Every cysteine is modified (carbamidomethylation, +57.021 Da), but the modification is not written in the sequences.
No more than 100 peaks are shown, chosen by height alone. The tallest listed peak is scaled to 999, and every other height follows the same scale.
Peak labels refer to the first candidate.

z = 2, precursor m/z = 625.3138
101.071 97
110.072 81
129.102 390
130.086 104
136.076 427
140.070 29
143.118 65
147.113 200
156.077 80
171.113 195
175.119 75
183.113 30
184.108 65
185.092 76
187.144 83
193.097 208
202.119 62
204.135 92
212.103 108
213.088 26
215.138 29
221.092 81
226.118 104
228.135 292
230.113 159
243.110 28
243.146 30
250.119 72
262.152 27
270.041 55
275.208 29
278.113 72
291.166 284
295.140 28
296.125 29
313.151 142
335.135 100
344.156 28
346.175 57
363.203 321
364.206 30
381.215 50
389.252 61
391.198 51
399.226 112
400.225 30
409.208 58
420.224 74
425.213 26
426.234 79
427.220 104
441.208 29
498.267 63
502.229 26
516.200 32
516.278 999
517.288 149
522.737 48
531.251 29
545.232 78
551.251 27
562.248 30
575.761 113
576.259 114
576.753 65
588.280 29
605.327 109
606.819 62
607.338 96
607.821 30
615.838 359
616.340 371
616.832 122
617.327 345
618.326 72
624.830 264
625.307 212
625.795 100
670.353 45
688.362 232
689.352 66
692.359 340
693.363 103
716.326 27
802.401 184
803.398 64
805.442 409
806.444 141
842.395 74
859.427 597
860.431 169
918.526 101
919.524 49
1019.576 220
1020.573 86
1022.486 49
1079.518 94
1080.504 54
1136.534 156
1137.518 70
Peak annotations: 147.113: y1; 204.135: y2; 291.166: y3; 516.278: y5; 617.327: y6; 688.362: y7; 802.401: y8; 859.427: y9; 1022.486: y10; 1079.518: y11; 1136.534: y12; 171.113: b2; 228.135: b3; 391.198: b4; 129.102: y1-H2O; 130.086: y1-NH3; 498.267: y5-H2O; 670.353: y7-H2O; 842.395: y9-NH3; 531.251: y11-H2O 2+; 545.232: b6-NH3; 143.118: a2; 363.203: a4; 193.097: GY-CO internal; 221.092: GY internal; 226.118: PQ internal; 243.110: GNA internal; 278.113: GGY internal; 295.140: PQS-H2O internal; 313.151: PQS internal; 335.135: YGN internal; 344.156: GNAT internal; 101.071: immonium Q; 136.076: immonium Y; 364.206: a4 isotope; 618.326: y6 isotope; 803.398: y8 isotope; 860.431: y9 isotope
Shortlist:
1. LGGYGNATPQSGK (99%)
Monoisotopic mass: 1248.6099 Da | Error: +2.5 ppm | Share of listed intensity explained: 53% | Backbone bonds with an ion: 11 of 12 | Source protein: RE23041p (Dmel\CG8160, Q8SZ23) | Protein positions: 140-152

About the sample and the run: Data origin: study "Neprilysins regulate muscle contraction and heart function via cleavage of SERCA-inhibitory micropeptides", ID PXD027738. Sample species: Drosophila melanogaster. The study asks how the Drosophila endopeptidase Neprilysin 4 (Nep4) regulates SERCA-inhibitory Sarcolamban micropeptides, and through them muscle contraction and heart function. In this dataset, anti-GFP pull-downs from third instar larvae expressing GFP-tagged Nep4 in muscle were run to find interaction partners. Label-free quantification was planned against GFP-only control genotypes. Sample details: material: third instar larvae; genotype: mef2-Gal4 > UAS-Nep4A::roGFP (muscle overexpression of GFP-tagged Nep4); treatment: bait: Nep4A::roGFP; extract: anti-GFP pull-down, on-bead tryptic digest. Peptides were generated by digestion with trypsin. Instrument: Q Exactive.